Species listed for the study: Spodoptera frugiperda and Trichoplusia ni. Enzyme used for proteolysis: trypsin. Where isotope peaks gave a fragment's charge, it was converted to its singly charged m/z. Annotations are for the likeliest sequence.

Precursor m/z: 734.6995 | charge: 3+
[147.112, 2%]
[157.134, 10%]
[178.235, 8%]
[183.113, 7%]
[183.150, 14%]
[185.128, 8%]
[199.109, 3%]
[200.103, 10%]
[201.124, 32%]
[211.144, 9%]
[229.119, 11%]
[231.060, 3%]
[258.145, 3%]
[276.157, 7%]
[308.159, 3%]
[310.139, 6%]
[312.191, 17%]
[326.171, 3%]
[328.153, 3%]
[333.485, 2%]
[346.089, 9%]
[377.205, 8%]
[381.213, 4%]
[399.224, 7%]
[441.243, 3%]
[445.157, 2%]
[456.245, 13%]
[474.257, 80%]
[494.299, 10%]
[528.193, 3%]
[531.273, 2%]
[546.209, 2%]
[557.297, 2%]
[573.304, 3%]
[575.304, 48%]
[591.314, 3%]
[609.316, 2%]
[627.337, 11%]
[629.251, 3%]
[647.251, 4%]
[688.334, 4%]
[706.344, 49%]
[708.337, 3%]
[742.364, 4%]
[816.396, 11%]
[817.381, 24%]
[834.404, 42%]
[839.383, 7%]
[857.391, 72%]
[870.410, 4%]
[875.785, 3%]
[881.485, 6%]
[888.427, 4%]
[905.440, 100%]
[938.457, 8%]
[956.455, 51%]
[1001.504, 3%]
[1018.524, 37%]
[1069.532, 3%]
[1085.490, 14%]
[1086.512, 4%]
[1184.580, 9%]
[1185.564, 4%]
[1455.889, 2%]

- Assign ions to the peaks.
  147.11 y1 | 276.16 y2 | 377.21 y3 | 474.26 y4 | 575.30 y5 | 706.34 y6 | 834.40 y7 | 905.44 y8 | 1018.52 y9 | 229.12 b2 | 326.17 b3 | 627.34 b6 | 1085.49 b10 | 1184.58 b11 | 258.15 y2-H2O | 456.25 y4-H2O | 557.30 y5-H2O | 688.33 y6-H2O | 816.40 y7-H2O | 817.38 y7-NH3 | 1001.50 y9-NH3 | 308.16 b3-H2O | 201.12 a2 | 157.13 internal IA-CO | 183.15 internal PI-CO | 185.13 internal IA | 199.11 internal TP | 200.10 internal AQ | 211.14 internal PI | 231.06 internal DD | 310.14 internal PTE-H2O | 312.19 internal PIT | 328.15 internal PTE | 346.09 internal DDD | 399.22 internal PITS | 445.16 internal DDDV

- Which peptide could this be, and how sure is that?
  {"EVPITSIDDDVIAQMTPTEK": 0.99}

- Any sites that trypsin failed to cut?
  None present.

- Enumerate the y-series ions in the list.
  y1, y2, y3, y4, y5, y6, y7, y8 and y9.

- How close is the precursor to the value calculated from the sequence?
  Theoretical m/z = 734.6997, thus error = -0.3 ppm.

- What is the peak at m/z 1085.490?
  The peak at m/z 1085.490 is the ion b10, which here means the first 10 residues (EVPITSIDDD), charge 1+.